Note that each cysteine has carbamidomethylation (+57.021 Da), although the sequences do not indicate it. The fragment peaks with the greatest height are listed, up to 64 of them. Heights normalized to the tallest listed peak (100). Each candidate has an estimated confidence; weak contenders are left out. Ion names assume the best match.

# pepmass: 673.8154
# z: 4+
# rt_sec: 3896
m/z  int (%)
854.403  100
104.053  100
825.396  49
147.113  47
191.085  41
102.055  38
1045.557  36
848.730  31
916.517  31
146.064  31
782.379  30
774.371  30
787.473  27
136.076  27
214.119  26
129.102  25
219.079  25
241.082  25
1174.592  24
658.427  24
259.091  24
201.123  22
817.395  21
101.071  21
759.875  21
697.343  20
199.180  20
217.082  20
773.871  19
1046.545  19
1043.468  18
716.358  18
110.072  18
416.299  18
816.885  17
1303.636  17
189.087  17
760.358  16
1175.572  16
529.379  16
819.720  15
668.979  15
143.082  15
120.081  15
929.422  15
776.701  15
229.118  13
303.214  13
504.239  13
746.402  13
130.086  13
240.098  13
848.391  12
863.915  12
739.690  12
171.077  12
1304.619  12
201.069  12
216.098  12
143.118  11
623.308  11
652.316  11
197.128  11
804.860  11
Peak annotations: 101.071 imm Q, 102.055 imm E, 104.053 imm M, 129.102 y1-H2O, 130.086 y1-NH3, 147.113 y1, 189.087 int SE-CO, 191.085 a2, 201.069 b2-H2O, 201.123 int EV-CO, 214.119 int VN, 216.098 int SQ, 217.082 int SE, 219.079 b2, 229.118 int EV, 241.082 int EE-H2O, 259.091 int EE, 303.214 y2, 416.299 y3, 529.379 y4, 652.316 y10²⁺, 658.427 y5, 716.358 y11²⁺, 739.690 y18³⁺, 759.875 y12²⁺, 782.379 y19³⁺, 787.473 y6, 816.885 y13²⁺, 825.396 y20³⁺, 854.403 y21³⁺, 916.517 y7, 1045.557 y8, 1174.592 y9, 1303.636 y10
Best match: MSEQEAREVNSQEEEEEELLRK
Probability: 99%
Modified residues: none
Formula: C108H178N32O46S
Matched intensity: 65%
Bond coverage: 17 of 21
Organism: Homo sapiens
Precursor neutral mass: 2691.232 Da

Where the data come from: Source species: Homo sapiens. Conditions of this sample: method: Q Exactive, LC-MS/MS. Digestion: trypsin. Fragmentation was carried out by HCD.